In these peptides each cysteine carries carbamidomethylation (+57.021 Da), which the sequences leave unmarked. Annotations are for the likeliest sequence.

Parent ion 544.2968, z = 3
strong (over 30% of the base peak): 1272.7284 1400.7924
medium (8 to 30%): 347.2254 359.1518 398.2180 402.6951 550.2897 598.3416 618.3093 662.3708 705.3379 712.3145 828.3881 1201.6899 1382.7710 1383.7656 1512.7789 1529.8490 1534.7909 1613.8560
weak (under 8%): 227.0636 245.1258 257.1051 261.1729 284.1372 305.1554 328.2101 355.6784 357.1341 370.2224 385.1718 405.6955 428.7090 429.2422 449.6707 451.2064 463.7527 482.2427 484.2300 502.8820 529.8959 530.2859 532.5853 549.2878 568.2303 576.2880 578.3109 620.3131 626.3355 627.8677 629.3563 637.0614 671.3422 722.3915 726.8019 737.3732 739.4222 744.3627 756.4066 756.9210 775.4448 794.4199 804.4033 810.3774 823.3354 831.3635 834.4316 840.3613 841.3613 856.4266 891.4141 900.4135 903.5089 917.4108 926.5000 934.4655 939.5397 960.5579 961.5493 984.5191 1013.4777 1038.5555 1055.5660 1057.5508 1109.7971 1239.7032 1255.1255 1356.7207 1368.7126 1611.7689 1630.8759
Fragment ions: 347.2254 is y(3), 549.2878 is y(5), 662.3708 is y(6), 775.4448 is y(7), 1201.6899 is y(11), 1272.7284 is y(12), 1400.7924 is y(13), 1529.8490 is y(14), 359.1518 is b(3), 671.3422 is b(6), 856.4266 is b(8), 428.7090 is b(8)^2+, 627.8677 is y(12)-H2O^2+, 1382.7710 is y(13)-H2O, 1383.7656 is y(13)-NH3, 1512.7789 is y(14)-NH3, 756.4066 is y(14)-H2O^2+, 1630.8759 is parent, 370.2224 is int. R[Dimethyl]NA
Putative peptide: TEQAGR[Dimethyl]NALLSDISK
Conf.: 0.85
Other contenders: none in contention
Molecular formula: C68H119N21O25; Monoisotopic mass: 1629.8686 Da; Cleavages seen: 9 of 14; Protein: WAS/WASL-interacting protein family member 1 (WIPF1, O43516); Residues: 28-42; Species: Homo sapiens; Order not fixed by the main ion series: G5-R6, N7-A8, S11-D12, I13-K15

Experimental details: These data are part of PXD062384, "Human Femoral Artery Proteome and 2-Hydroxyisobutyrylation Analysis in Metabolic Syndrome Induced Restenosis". The sample comes from Homo sapiens. Proteins were digested with trypsin. For these measurements the instrument was timsTOF Pro. Peaks come from MaxQuant's processed lists, in which most multiply charged fragments are given as 1+.